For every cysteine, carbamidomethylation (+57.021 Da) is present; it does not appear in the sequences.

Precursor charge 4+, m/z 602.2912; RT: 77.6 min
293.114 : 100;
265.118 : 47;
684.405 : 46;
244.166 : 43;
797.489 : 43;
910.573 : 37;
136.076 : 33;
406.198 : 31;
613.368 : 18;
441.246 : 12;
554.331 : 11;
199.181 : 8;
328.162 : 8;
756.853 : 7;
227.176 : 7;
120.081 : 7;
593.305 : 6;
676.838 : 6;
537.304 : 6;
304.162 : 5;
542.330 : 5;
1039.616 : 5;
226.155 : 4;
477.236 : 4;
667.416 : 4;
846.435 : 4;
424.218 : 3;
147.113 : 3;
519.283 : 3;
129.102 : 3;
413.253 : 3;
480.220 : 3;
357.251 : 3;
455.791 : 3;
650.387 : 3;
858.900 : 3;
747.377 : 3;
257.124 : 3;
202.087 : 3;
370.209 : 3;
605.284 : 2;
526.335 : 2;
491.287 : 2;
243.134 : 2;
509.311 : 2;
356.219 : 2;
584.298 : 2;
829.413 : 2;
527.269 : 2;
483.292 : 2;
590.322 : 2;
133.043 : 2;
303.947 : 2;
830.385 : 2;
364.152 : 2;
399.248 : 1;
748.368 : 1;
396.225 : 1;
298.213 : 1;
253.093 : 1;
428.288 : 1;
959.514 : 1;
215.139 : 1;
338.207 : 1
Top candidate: DHINLPGFCGQNPLRGPNDER (confidence 90%)
Formula: C101H156N34O33S
Precursor mass error: +2.6 ppm
Backbone bonds with an ion: 10 of 20
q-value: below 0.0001
Measured neutral mass: 2405.136 Da
Stretches of unproven order: D1-H2, I3-N4, G10-Q11, P13-D19, E20-R21
Peak labels: 120.08 = immonium F; 133.04 = immonium C(cam); 253.09 = b2+; 304.16 = y2+; 480.22 = b4+; 527.27 = y9++; 584.30 = y10++; 593.31 = b5+; 605.28 = y16+++; 676.84 = y12++; 747.38 = b7+; 756.85 = y13++; 830.39 = y14++; 858.90 = y15++
Probable co-eluting peptide: YEILAANAIPK/2 at m/z 601.84, with 147.11 = y1+; 244.17 = y2+; 293.11 = b2+; 357.25 = y3+; 406.20 = b3+; 428.29 = y4+; 519.28 = b4+; 542.33 = y5+; 590.32 = b5+; 613.37 = y6+; 684.41 = y7+; 797.49 = y8+; 846.44 = b8+; 910.57 = y9+; 959.51 = b9+; 1039.62 = y10+

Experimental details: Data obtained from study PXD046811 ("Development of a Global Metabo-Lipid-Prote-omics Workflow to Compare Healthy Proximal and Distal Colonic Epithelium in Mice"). Sample species: Mus musculus. Recorded for this sample: genotype: wild type; health: healthy. The peptides result from digestion with trypsin. MS/MS on Q Exactive HF-X, fragmentation by HCD.